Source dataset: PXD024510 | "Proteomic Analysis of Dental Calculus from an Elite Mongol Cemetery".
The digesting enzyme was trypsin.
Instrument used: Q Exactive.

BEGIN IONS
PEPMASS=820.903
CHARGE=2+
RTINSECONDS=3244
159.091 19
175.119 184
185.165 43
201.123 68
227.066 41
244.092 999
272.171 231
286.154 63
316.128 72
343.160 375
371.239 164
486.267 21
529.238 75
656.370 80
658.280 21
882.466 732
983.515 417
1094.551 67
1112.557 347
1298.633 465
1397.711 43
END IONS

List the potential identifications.
DQVWETPEGIDVPR [confident]

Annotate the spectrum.
  244.092 b2
  882.466 y8
  1298.633 y11
  983.515 y9
  343.160 b3
  1112.557 y10
  272.171 y2
  175.119 y1
  371.239 y3
  656.370 y6
  529.238 b4
  316.128 internal-WE
  1094.551 y10-18
  286.154 internal-VW
  1397.711 y12
  227.066 b2-17
  658.280 b5
  486.267 y4
  159.091 immonium W